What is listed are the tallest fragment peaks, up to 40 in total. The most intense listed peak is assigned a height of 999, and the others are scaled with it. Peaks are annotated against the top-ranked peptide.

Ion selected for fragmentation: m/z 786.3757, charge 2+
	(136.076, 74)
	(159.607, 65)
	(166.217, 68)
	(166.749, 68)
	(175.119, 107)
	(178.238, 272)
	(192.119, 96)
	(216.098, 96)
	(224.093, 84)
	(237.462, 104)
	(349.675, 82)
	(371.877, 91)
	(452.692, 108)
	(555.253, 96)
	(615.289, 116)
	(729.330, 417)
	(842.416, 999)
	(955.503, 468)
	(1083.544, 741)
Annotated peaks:
ion	m/z
y1 +R	175.119
y4 +YNY	615.289
y5 +N	729.330
y6 +I	842.416
y7 +I	955.503
internal SQ	216.098
imm. Y	136.076
Rank 1: GDTSQQIINYNYR [confident, 99%]
Modifications: none
Molecular formula: C67H102N20O24
Error: -0.5 ppm
Cleavages seen: 5 of 12
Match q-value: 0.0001
Neutral mass: 1570.737 Da
Order taken from the database: G1-Q6, Y10-Y12

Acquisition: The study's record names Spodoptera frugiperda and Trichoplusia ni. Experimental condition: strain: High Five; material: cells; extract: tryptic peptides, high pH reversed-phase prefractionated; method: MaxQuant Andromeda peak list, HCD FTMS. The sample was digested using trypsin. Processing: isotope clusters collapsed and converted to charge 1; other peaks left as measured.